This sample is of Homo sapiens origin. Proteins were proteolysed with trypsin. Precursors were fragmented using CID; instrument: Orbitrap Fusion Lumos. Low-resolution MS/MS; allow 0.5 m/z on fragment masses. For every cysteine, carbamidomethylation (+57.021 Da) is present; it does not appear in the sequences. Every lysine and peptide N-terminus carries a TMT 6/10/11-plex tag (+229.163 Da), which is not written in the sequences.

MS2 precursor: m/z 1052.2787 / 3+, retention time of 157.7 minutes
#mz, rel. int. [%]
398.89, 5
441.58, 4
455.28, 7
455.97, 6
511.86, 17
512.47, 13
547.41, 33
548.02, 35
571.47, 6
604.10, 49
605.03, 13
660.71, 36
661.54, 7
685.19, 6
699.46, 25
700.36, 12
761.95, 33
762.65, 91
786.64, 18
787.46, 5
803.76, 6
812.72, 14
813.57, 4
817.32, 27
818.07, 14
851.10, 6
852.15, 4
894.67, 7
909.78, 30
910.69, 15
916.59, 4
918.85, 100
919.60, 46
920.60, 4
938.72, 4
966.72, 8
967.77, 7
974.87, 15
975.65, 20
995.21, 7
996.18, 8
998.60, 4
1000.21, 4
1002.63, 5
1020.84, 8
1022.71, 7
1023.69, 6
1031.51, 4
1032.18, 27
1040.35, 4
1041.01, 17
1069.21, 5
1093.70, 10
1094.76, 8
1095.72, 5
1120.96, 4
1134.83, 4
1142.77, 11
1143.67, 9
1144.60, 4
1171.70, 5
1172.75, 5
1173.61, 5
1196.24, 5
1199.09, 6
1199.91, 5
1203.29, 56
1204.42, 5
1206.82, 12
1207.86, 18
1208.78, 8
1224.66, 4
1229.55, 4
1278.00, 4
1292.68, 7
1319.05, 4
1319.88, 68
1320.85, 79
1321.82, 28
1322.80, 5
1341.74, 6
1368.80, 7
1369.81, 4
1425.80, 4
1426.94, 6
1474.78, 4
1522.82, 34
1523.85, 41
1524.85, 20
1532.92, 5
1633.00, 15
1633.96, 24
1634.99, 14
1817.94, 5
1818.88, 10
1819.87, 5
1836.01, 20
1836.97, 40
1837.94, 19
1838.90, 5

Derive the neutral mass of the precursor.
3153.814 Da; that is (m/z − 1.00728) times 3.

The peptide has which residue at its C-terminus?
Lysine (K)

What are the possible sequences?
ELVQPLLALLPDTPGPEPELWLQK [99%]

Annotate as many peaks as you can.
- b7(2+), 511.86
- b8(2+), 547.41
- b3, 571.47
- b9(2+), 604.10
- b10(2+), 660.71
- b4, 699.46
- b4 isotope, 700.36
- y11(2+), 761.95
- y12(2+), 812.72
- b13(2+), 817.32
- y5, 916.59
- y14(2+), 918.85
- y15(2+), 974.87
- b7, 1022.71
- b7 isotope, 1023.69
- y16(2+), 1031.51
- b8, 1093.70
- b8 isotope, 1094.76
- y7, 1142.77
- y7 isotope, 1143.67
- b9, 1206.82
- y21(2+), 1292.68
- b10, 1319.88
- y9, 1368.80
- y9 isotope, 1369.81
- y10, 1425.80
- y11, 1522.82
- b13, 1633.00
- y14, 1836.01